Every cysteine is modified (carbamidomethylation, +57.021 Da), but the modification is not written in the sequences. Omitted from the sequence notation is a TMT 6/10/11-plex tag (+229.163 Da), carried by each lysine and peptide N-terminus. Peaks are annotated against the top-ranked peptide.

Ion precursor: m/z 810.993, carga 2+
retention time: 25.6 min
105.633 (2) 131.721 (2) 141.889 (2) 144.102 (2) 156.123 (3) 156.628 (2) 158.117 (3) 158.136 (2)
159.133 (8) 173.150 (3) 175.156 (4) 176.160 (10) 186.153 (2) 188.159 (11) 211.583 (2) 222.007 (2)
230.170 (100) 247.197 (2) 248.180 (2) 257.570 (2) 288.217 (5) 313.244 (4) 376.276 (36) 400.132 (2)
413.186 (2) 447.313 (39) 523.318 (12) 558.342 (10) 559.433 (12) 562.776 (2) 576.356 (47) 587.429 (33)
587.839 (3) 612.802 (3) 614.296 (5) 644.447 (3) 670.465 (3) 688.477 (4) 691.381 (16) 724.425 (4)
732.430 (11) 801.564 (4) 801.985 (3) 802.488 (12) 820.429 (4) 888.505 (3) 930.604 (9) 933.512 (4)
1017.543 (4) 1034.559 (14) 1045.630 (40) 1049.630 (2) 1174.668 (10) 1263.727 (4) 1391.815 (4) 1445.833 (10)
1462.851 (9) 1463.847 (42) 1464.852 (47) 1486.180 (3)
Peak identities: 376.276 is y1 +K; 447.313 is y2 +A; 576.356 is y3 +E; 691.381 is y4 +D; 820.429 is y5 +E; 933.512 is y6 +L; 1034.559 is y7 +T; 587.429 is b1 +K; 688.477 is b2 +T; 801.564 is b3 +L; 930.604 is b4 +E; 1045.630 is b5 +D; 523.318 is b5²⁺; 1174.668 is b6 +E; 587.839 is b6²⁺; 558.342 is y3-H2O; 670.465 is b2-H2O; 559.433 is a1; 801.985 is p-H2O²⁺; 230.170 is tag ion
Interpretation: KTLEDEAK
Chance of being right: 0.99
Other candidates: none close
Chemical formula: C63[13C]12H128N13[15N]3O22
Bond coverage: 7 of 7
Observed mass: 1619.971 Da
Order not shown by the fragments: none

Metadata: Species: Mus musculus. Conditions of this sample: strain: C57BL/6 background; material: tibialis anterior muscle; health: mixed: healthy and Duchenne muscular dystrophy models; multiplexed genotypes: wild type, mdx, mdx52 (3 mice each); fraction: IEF fraction 68. enzyme=trypsin. The instrument in this experiment was Q Exactive; ions were fragmented by HCD.